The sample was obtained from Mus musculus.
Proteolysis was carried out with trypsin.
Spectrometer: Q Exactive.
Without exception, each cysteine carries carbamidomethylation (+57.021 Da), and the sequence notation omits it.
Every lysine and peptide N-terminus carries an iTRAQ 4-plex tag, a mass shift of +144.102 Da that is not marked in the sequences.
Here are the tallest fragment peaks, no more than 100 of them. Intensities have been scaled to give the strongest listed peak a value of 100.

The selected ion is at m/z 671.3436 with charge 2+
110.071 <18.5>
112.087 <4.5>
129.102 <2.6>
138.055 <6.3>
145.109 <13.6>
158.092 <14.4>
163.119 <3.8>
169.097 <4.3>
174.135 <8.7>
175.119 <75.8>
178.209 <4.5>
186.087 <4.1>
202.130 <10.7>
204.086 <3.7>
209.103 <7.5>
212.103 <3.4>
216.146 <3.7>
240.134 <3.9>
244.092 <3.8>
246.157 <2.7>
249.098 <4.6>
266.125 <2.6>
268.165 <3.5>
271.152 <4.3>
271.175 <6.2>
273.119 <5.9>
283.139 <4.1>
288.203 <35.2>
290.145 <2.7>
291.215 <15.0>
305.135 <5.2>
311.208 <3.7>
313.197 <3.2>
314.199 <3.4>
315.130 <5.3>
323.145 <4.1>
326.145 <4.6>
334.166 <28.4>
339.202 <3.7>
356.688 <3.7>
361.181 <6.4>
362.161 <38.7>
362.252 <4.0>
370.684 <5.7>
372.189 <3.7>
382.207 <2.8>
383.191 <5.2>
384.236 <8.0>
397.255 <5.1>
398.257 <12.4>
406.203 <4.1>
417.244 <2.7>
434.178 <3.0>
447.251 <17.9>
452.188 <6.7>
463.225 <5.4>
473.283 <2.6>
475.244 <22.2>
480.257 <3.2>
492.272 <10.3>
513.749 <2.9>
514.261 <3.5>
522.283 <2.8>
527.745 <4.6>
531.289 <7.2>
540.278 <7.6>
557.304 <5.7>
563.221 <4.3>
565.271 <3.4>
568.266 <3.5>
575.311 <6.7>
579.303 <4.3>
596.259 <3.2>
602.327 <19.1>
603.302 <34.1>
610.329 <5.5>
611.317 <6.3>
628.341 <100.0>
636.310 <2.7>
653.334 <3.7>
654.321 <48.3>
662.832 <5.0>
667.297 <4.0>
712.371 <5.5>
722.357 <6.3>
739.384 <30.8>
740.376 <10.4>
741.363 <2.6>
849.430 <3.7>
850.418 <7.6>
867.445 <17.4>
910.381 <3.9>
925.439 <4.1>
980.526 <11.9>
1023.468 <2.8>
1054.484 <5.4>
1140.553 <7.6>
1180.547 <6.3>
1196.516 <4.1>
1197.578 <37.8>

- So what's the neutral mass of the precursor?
  1340.673 Da [(m/z − 1.00728) × 2].

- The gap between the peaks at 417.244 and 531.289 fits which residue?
  The difference is 114.045, which corresponds to asparagine (N), residue mass 114.043.

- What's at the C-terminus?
  R, that is, arginine.

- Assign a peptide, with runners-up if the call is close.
  GCLQHANELR (secure)

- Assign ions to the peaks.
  {"y_1": 175.12, "b_2": 362.16, "y_2": 288.20, "b_4": 603.30, "y_6": 739.38, "a_2": 334.17, "b_3": 475.24, "y_5": 602.33, "H immonium": 110.07, "a_3": 447.25, "y_7": 867.45, "y_1-NH3": 158.09, "cleaved tag": 145.11, "y_8": 980.53, "b_1": 202.13, "a_1": 174.14, "y_7-NH3": 850.42, "y_9": 1140.55, "HA internal": 209.10, "y_4": 531.29, "a_4": 575.31, "HANE internal": 452.19, "b_5-H2O": 722.36, "y_2-NH3": 271.18, "b_5++": 370.68, "b_7++": 463.23, "b_8": 1054.48, "ANE internal": 315.13, "precursor-NH3++": 662.83, "b_8++": 527.75, "R-NH3 immonium": 112.09, "b_7": 925.44, "AN internal": 186.09, "HAN internal": 323.15, "b_6++": 406.20, "NE internal": 244.09, "y_7-H2O": 849.43, "y_4-NH3": 514.26, "y_3": 417.24, "QH internal": 266.13}

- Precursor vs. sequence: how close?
  Compared with the calculated m/z (671.3443), the error amounts to -1.1 ppm.

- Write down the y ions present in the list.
  y1, y2, y3, y4, y5, y6, y7, y8 and y9.